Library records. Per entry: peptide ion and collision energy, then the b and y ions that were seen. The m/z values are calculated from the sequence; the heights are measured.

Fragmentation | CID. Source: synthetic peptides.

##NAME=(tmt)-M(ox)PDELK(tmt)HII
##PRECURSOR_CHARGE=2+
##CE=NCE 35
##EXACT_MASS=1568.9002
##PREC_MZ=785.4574
| m/z (Th) | rel_int | annotation |
| ---: | ---: | ---: |
| 377.206 | 1428 | b1 |
| 589.285 | 2856 | b3 |
| 663.368 | 5712 | b7²⁺ |
| 719.910 | 9999 | b8²⁺ |
| 739.503 | 1428 | y4 |
| 981.629 | 4284 | y6 |
| 1193.709 | 5712 | y8 |

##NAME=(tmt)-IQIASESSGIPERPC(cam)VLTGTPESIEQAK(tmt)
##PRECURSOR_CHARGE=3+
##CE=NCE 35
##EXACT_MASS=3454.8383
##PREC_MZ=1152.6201
| m/z (Th) | rel_int | annotation |
| ---: | ---: | ---: |
| 343.254 | 600 | b1 |
| 376.276 | 1800 | y1 |
| 409.253 | 200 | y5²⁺ |
| 447.313 | 600 | y2 |
| 471.313 | 2400 | b2 |
| 517.290 | 100 | y7²⁺ |
| 565.816 | 300 | y8²⁺ |
| 575.371 | 1300 | y3 |
| 584.397 | 1300 | b3 |
| 616.340 | 300 | y9²⁺ |
| 644.851 | 100 | y10²⁺ |
| 655.434 | 1300 | b4 |
| 695.375 | 600 | y11²⁺ |
| 704.414 | 1200 | y4 |
| 742.466 | 800 | b5 |
| 751.917 | 300 | y12²⁺ |
| 799.441 | 1300 | b13²⁺ |
| 801.451 | 500 | y13²⁺ |
| 817.498 | 400 | y5 |
| 847.967 | 800 | b14²⁺ |
| 871.509 | 1899 | b6 |
| 881.466 | 800 | y14²⁺ |
| 904.530 | 1700 | y6 |
| 927.983 | 900 | b15²⁺ |
| 929.993 | 200 | y15²⁺ |
| 958.541 | 1300 | b7 |
| 977.517 | 600 | b16²⁺ |
| 1008.043 | 1600 | y16²⁺ |
| 1033.573 | 1500 | y7 |
| 1034.059 | 1100 | b17²⁺ |
| 1045.573 | 900 | b8 |
| 1084.583 | 2600 | b18²⁺ |
| 1102.594 | 3501 | b9 |
| 1113.094 | 2099 | b19²⁺ |
| 1121.091 | 9999 | y18²⁺ |
| 1130.625 | 4499 | y8 |
| 1163.617 | 1000 | b20²⁺ |
| 1177.633 | 600 | y19²⁺ |
| 1206.144 | 1300 | y20²⁺ |
| 1215.678 | 3701 | b10 |
| 1231.673 | 600 | y9 |
| 1249.660 | 1200 | y21²⁺ |
| 1276.665 | 1700 | b22²⁺ |
| 1288.695 | 1800 | y10 |
| 1293.176 | 1600 | y22²⁺ |
| 1312.731 | 400 | b11 |
| 1320.181 | 800 | b23²⁺ |
| 1357.697 | 800 | y23²⁺ |
| 1376.723 | 700 | b24²⁺ |
| 1389.742 | 800 | y11 |
| 1401.213 | 3300 | y24²⁺ |
| 1436.732 | 3899 | y25²⁺ |
| 1441.244 | 1000 | b25²⁺ |
| 1441.774 | 2400 | b12 |
| 1493.274 | 2199 | y26²⁺ |
| 1502.826 | 500 | y12 |
| 1540.792 | 2199 | b27²⁺ |
| 1557.303 | 3000 | y27²⁺ |
| 1597.875 | 300 | b13 |
| 1601.895 | 400 | y13 |
| 1694.927 | 300 | b14 |
| 1858.978 | 700 | y15 |

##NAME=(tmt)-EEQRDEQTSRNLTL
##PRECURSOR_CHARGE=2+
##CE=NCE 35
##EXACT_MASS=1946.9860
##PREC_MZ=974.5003
| m/z (Th) | rel_int | annotation |
| ---: | ---: | ---: |
| 359.213 | 843 | b1 |
| 460.277 | 361 | y4 |
| 488.255 | 1326 | b2 |
| 572.775 | 602 | b7²⁺ |
| 616.378 | 723 | y5 |
| 666.847 | 241 | y11²⁺ |
| 703.410 | 602 | y6 |
| 730.876 | 3613 | y12²⁺ |
| 744.866 | 1687 | b10²⁺ |
| 772.415 | 1326 | b4 |
| 795.398 | 3374 | y13²⁺ |
| 801.887 | 1687 | b11²⁺ |
| 804.457 | 482 | y7 |
| 858.429 | 964 | b12²⁺ |
| 887.442 | 9999 | b5 |
| 908.953 | 3132 | b13²⁺ |
| 932.516 | 2048 | y8 |
| 1016.485 | 1566 | b6 |
| 1061.559 | 6747 | y9 |
| 1144.543 | 361 | b7 |
| 1176.585 | 1445 | y10 |
| 1245.591 | 241 | b8 |
| 1332.687 | 241 | y11 |
| 1460.745 | 361 | y12 |

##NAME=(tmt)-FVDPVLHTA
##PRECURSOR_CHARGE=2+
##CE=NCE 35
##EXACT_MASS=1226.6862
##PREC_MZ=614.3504
| m/z (Th) | rel_int | annotation |
| ---: | ---: | ---: |
| 328.162 | 1100 | y3 |
| 377.239 | 100 | b1 |
| 441.246 | 400 | y4 |
| 476.307 | 100 | b2 |
| 519.303 | 4899 | b7²⁺ |
| 569.827 | 9301 | b8²⁺ |
| 591.334 | 9999 | b3 |
| 637.367 | 4799 | y6 |
| 688.387 | 100 | b4 |
| 752.394 | 100 | y7 |
| 787.455 | 2400 | b5 |
| 900.539 | 6401 | b6 |
| 1037.598 | 200 | b7 |

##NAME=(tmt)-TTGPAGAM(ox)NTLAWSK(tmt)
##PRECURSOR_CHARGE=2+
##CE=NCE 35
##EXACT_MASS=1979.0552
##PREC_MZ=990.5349
| m/z (Th) | rel_int | annotation |
| ---: | ---: | ---: |
| 331.218 | 1894 | b1 |
| 376.276 | 4736 | y1 |
| 432.266 | 2946 | b2 |
| 463.308 | 9159 | y2 |
| 489.287 | 3789 | b3 |
| 586.340 | 737 | b4 |
| 598.321 | 211 | y8²⁺ |
| 633.839 | 211 | y9²⁺ |
| 649.387 | 9999 | y3 |
| 657.377 | 5473 | b5 |
| 662.350 | 105 | y10²⁺ |
| 714.398 | 4106 | b6 |
| 720.424 | 7685 | y4 |
| 746.395 | 1368 | y12²⁺ |
| 774.906 | 947 | y13²⁺ |
| 785.435 | 5790 | b7 |
| 825.430 | 1263 | y14²⁺ |
| 833.508 | 3369 | y5 |
| 932.471 | 2946 | b8 |
| 934.556 | 3999 | y6 |
| 1046.514 | 1158 | b9 |
| 1048.599 | 2632 | y7 |
| 1147.562 | 1368 | b10 |
| 1195.634 | 2632 | y8 |
| 1260.646 | 4946 | b11 |
| 1266.671 | 1789 | y9 |
| 1323.693 | 4526 | y10 |
| 1331.683 | 4316 | b12 |
| 1394.730 | 421 | y11 |
| 1491.783 | 2946 | y12 |
| 1517.762 | 2946 | b13 |
| 1548.804 | 2946 | y13 |
| 1604.794 | 1999 | b14 |
| 1649.852 | 1684 | y14 |

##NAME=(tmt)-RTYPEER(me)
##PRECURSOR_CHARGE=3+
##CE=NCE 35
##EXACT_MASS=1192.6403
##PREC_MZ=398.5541
| m/z (Th) | rel_int | annotation |
| ---: | ---: | ---: |
| 189.135 | 2900 | y1 |
| 193.639 | 800 | b1²⁺ |
| 224.114 | 200 | y3²⁺ |
| 244.163 | 1300 | b2²⁺ |
| 272.640 | 4299 | y4²⁺ |
| 318.177 | 6801 | y2 |
| 325.695 | 1300 | b3²⁺ |
| 354.172 | 1400 | y5²⁺ |
| 374.221 | 3000 | b4²⁺ |
| 386.271 | 1300 | b1 |
| 438.742 | 9999 | b5²⁺ |
| 447.220 | 1899 | y3 |
| 487.319 | 300 | b2 |
| 503.264 | 6098 | b6²⁺ |
| 544.273 | 5000 | y4 |
| 650.382 | 200 | b3 |
| 707.336 | 1000 | y5 |
| 808.384 | 200 | y6 |
| 876.478 | 100 | b5 |

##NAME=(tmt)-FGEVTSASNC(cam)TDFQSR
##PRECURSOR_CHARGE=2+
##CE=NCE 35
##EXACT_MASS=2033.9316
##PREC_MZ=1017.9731
| m/z (Th) | rel_int | annotation |
| ---: | ---: | ---: |
| 377.239 | 1731 | b1 |
| 390.210 | 384 | y3 |
| 434.260 | 1731 | b2 |
| 537.278 | 9999 | y4 |
| 557.733 | 384 | y9²⁺ |
| 563.303 | 7885 | b3 |
| 652.305 | 961 | y5 |
| 662.371 | 4423 | b4 |
| 687.291 | 192 | y12²⁺ |
| 736.825 | 384 | y13²⁺ |
| 753.353 | 961 | y6 |
| 763.419 | 3076 | b5 |
| 801.347 | 384 | y14²⁺ |
| 829.857 | 384 | y15²⁺ |
| 850.451 | 2500 | b6 |
| 913.383 | 1922 | y7 |
| 921.488 | 3269 | b7 |
| 1008.520 | 2307 | b8 |
| 1027.426 | 961 | y8 |
| 1114.458 | 4807 | y9 |
| 1122.563 | 1731 | b9 |
| 1185.495 | 3269 | y10 |
| 1272.527 | 4614 | y11 |
| 1282.594 | 1153 | b10 |
| 1373.575 | 6347 | y12 |
| 1383.641 | 577 | b11 |
| 1472.643 | 4038 | y13 |
| 1498.668 | 9423 | b12 |
| 1601.686 | 577 | y14 |
| 1645.737 | 577 | b13 |
| 1658.708 | 2885 | y15 |
| 1773.795 | 384 | b14 |
| 1860.827 | 961 | b15 |

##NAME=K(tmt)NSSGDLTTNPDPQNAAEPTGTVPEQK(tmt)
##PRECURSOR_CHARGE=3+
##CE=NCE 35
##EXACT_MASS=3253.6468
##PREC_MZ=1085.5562
| m/z (Th) | rel_int | annotation |
| ---: | ---: | ---: |
| 365.718 | 200 | y4²⁺ |
| 376.276 | 300 | y1 |
| 504.334 | 400 | y2 |
| 559.340 | 200 | b3 |
| 593.337 | 1700 | y9²⁺ |
| 624.325 | 200 | b10²⁺ |
| 646.372 | 100 | b4 |
| 657.859 | 400 | y10²⁺ |
| 672.852 | 100 | b11²⁺ |
| 693.377 | 200 | y11²⁺ |
| 703.394 | 100 | b5 |
| 728.896 | 200 | y12²⁺ |
| 730.430 | 7099 | y4 |
| 778.891 | 300 | b13²⁺ |
| 785.917 | 300 | y13²⁺ |
| 818.421 | 500 | b6 |
| 829.498 | 900 | y5 |
| 849.947 | 200 | y14²⁺ |
| 898.473 | 4499 | y15²⁺ |
| 899.942 | 700 | b15²⁺ |
| 930.546 | 500 | y6 |
| 931.505 | 800 | b7 |
| 935.461 | 2099 | b16²⁺ |
| 955.987 | 200 | y16²⁺ |
| 970.979 | 1200 | b17²⁺ |
| 987.567 | 1100 | y7 |
| 1004.513 | 4599 | y17²⁺ |
| 1032.552 | 1899 | b8 |
| 1035.500 | 9999 | b18²⁺ |
| 1061.534 | 3200 | y18²⁺ |
| 1112.058 | 400 | y19²⁺ |
| 1133.600 | 1100 | b9 |
| 1134.551 | 1000 | b20²⁺ |
| 1162.582 | 500 | y20²⁺ |
| 1185.668 | 9301 | y9 |
| 1213.585 | 1899 | b22²⁺ |
| 1219.124 | 400 | y21²⁺ |
| 1247.643 | 3100 | b10 |
| 1263.120 | 5297 | b23²⁺ |
| 1305.148 | 300 | y23²⁺ |
| 1311.646 | 200 | b24²⁺ |
| 1314.710 | 1600 | y10 |
| 1376.167 | 200 | b25²⁺ |
| 1385.747 | 1700 | y11 |
| 1440.196 | 700 | b26²⁺ |
| 1456.785 | 400 | y12 |
| 1459.723 | 3401 | b12 |
| 1556.775 | 100 | b13 |
| 1570.827 | 300 | y13 |
| 1684.834 | 200 | b14 |
| 1795.939 | 300 | y15 |
| 1798.877 | 200 | b15 |
| 1869.914 | 200 | b16 |
| 1940.951 | 300 | b17 |

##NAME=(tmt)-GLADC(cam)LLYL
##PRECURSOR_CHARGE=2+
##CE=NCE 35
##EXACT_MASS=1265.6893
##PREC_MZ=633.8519
| m/z (Th) | rel_int | annotation |
| ---: | ---: | ---: |
| 295.165 | 3024 | y2 |
| 408.249 | 233 | y3 |
| 521.333 | 233 | y4 |
| 859.455 | 1395 | b6 |
| 972.539 | 9999 | b7 |
| 1135.602 | 233 | b8 |

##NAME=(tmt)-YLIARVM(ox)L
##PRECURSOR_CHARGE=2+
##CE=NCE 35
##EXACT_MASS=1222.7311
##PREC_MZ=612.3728
| m/z (Th) | rel_int | annotation |
| ---: | ---: | ---: |
| 279.137 | 968 | y2 |
| 378.206 | 645 | y3 |
| 393.234 | 7743 | b1 |
| 423.774 | 9999 | b5²⁺ |
| 473.308 | 2903 | b6²⁺ |
| 506.318 | 9032 | b2 |
| 534.307 | 1936 | y4 |
| 546.826 | 6450 | b7²⁺ |
| 605.344 | 3872 | y5 |
| 619.402 | 7416 | b3 |
| 690.439 | 3872 | b4 |
| 718.428 | 5161 | y6 |
| 831.512 | 8388 | y7 |
| 846.540 | 968 | b5 |
| 945.608 | 645 | b6 |

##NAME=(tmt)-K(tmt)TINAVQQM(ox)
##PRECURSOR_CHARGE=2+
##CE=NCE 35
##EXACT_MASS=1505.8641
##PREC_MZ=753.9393
| m/z (Th) | rel_int | annotation |
| ---: | ---: | ---: |
| 294.112 | 704 | y2 |
| 422.170 | 563 | y3 |
| 458.305 | 1127 | b4²⁺ |
| 493.824 | 1267 | b5²⁺ |
| 521.239 | 282 | y4 |
| 543.358 | 2394 | b6²⁺ |
| 587.428 | 1267 | b1 |
| 592.276 | 141 | y5 |
| 607.387 | 9296 | b7²⁺ |
| 671.416 | 9999 | b8²⁺ |
| 688.476 | 704 | b2 |
| 706.319 | 845 | y6 |
| 801.560 | 1409 | b3 |
| 915.603 | 1267 | b4 |
| 920.451 | 282 | y8 |
| 986.640 | 2253 | b5 |
| 1085.708 | 7465 | b6 |
| 1213.767 | 4084 | b7 |
| 1341.825 | 282 | b8 |

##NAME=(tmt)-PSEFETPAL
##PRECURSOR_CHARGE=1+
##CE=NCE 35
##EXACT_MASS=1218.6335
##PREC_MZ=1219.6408
| m/z (Th) | rel_int | annotation |
| ---: | ---: | ---: |
| 414.255 | 300 | b2 |
| 543.298 | 1899 | b3 |
| 690.366 | 1800 | b4 |
| 819.409 | 7299 | b5 |
| 920.456 | 9999 | b6 |
| 1017.509 | 400 | b7 |
| 1088.546 | 2300 | b8 |

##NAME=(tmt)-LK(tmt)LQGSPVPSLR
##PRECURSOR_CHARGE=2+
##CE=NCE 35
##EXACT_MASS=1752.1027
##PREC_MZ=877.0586
| m/z (Th) | rel_int | annotation |
| ---: | ---: | ---: |
| 288.203 | 100 | y2 |
| 343.254 | 1000 | b1 |
| 375.235 | 200 | y3 |
| 472.288 | 4199 | y4 |
| 543.358 | 1000 | b6²⁺ |
| 571.356 | 300 | y5 |
| 591.884 | 300 | b7²⁺ |
| 641.418 | 4799 | b8²⁺ |
| 668.409 | 3701 | y6 |
| 689.945 | 500 | b9²⁺ |
| 700.512 | 4199 | b2 |
| 705.935 | 1999 | y11²⁺ |
| 733.461 | 1600 | b10²⁺ |
| 755.441 | 1300 | y7 |
| 790.003 | 1999 | b11²⁺ |
| 812.462 | 4799 | y8 |
| 813.596 | 4599 | b3 |
| 940.521 | 2500 | y9 |
| 941.655 | 3501 | b4 |
| 998.676 | 1100 | b5 |
| 1053.605 | 4799 | y10 |
| 1085.708 | 3701 | b6 |
| 1182.761 | 300 | b7 |
| 1281.829 | 9999 | b8 |
| 1378.882 | 100 | b9 |
| 1410.863 | 2800 | y11 |
| 1465.914 | 900 | b10 |
| 1578.998 | 3701 | b11 |

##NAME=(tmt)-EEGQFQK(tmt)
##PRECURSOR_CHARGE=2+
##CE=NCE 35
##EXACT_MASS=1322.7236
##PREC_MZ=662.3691
| m/z (Th) | rel_int | annotation |
| ---: | ---: | ---: |
| 359.213 | 4299 | b1 |
| 376.276 | 5097 | y1 |
| 488.255 | 7402 | b2 |
| 504.334 | 3200 | y2 |
| 545.277 | 2099 | b3 |
| 651.403 | 3999 | y3 |
| 673.335 | 3899 | b4 |
| 779.461 | 1200 | y4 |
| 820.404 | 3601 | b5 |
| 836.483 | 9999 | y5 |
| 948.462 | 4499 | b6 |
| 965.525 | 5898 | y6 |